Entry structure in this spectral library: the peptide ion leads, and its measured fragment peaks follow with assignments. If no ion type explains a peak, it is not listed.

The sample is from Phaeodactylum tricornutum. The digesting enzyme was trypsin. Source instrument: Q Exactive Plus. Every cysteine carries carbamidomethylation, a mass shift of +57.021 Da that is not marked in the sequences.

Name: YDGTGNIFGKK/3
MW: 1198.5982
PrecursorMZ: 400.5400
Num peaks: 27
84.081 26 immonium K-NH3
86.097 60 immonium L/I
87.056 6 immonium N
88.040 5 immonium D
120.081 31 immonium F
129.102 43 y1-H2O
130.086 9 y1-NH3
131.081 8 internal-GT-CO
136.076 100 immonium Y
141.066 3 internal-GT-H2O
145.061 3 internal-DG-CO
147.113 14 y1
159.076 8 internal-GT
172.072 4 internal-GN
173.056 3 internal-DG
186.123 15 internal-GK
251.102 8 a2
275.208 4 y2
279.096 3 b2
285.155 3 internal-GNI
332.228 11 y3
333.192 4 internal-FGK
461.260 3 y9++
479.297 17 y4
592.381 4 y5
706.429 2 y6
763.445 8 y7
Assignment confidence: almost certain